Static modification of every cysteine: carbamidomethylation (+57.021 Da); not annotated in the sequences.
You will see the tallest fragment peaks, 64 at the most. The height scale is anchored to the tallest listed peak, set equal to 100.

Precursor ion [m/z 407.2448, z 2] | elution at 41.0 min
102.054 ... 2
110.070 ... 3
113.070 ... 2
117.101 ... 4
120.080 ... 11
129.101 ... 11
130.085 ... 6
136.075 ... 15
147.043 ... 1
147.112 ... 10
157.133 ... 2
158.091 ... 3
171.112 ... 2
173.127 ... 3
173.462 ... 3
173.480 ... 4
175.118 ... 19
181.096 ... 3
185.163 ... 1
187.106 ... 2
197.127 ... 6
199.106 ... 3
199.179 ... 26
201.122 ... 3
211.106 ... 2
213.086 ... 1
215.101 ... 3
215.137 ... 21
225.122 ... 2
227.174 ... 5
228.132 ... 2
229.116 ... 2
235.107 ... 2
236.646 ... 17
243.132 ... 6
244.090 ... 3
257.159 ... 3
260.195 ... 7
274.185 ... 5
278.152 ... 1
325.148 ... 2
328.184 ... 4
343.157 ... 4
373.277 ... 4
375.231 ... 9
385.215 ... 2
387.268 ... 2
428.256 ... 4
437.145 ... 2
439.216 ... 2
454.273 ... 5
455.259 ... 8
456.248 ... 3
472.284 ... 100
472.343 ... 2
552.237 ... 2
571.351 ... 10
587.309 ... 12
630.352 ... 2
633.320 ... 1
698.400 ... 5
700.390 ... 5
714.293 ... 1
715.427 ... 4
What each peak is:
y4 472.28
a2 199.18
y1 175.12
y4^2+ 236.65
y5 587.31
y3 375.23
y4-NH3 455.26
b2 227.17
y6 700.39
y4-H2O 454.27
y2 274.19
TV-CO internal 173.13
TV internal 201.12
PT-H2O internal 181.10
y2-NH3 257.16
PT internal 199.11
y1-NH3 158.09
y4-NH3^2+ 228.13
LD internal 229.12
PT-CO internal 171.11
DP internal 213.09
Candidate: LLDPTVR
Conf.: almost certain
Chemical formula: C36H64N10O11
Precursor error: -0.7 ppm
Matched intensity: 56%
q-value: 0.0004
Order taken from the database: none

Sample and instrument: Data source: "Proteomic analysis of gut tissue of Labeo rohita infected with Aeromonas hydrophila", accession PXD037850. Origin (species): Labeo rohita. The sample: material: intestine tissue; treatment: vehicle (PBS injection); time: 48 hours post infection. The protease here was trypsin. Fragmentation was carried out by HCD, with Orbitrap Fusion as the instrument.